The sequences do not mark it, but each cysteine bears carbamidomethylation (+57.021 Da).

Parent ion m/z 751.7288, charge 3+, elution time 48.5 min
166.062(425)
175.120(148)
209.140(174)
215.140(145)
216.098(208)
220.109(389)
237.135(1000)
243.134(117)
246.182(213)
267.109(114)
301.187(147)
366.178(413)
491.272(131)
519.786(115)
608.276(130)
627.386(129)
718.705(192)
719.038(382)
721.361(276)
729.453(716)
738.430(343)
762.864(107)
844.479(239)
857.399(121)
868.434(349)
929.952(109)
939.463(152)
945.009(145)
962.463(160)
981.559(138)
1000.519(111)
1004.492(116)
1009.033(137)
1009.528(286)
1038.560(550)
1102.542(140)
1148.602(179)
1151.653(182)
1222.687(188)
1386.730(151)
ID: VHEANGLFYAIGHDPATTLVK (0.99)
Modified residues: none; Chemical formula: C103H157N27O30; Calculated mass: 2252.1590 Da; Mass error: +2.5 ppm; Matched intensity: 68%; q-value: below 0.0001; From protein: Thioredoxin reductase (FUG_LOCUS258036, A0A4E9DI83); Location: 295-315; Species: Gibberella zeae; Order taken from the database: A4-G6, P15-L19, V20-K21
Ions assigned:
ion	m/z
b2	237.135
y7	729.453
y10	1038.560
b3	366.178
y20(3+) iso1	719.038
b8	868.434
y19(2+) iso1	1009.528
b7	721.361
y8	844.479
y2	246.182
y20(3+)	718.705
y12	1222.687
y11	1151.653
a2	209.140
internal TL	215.140
b10	1102.542
y19(2+)	1009.033
y9(2+)	491.272
b6	608.276
b19(2+)	1004.492
y10(2+)	519.786
internal HE	267.109
y19-NH3(2+)	1000.519
b14(2+)	762.864

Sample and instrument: Sample: Fusarium graminearum. Sample conditions: extract: stress granule-enriched fraction. The protein sample was treated with trypsin for digestion. Instrument used: Q Exactive.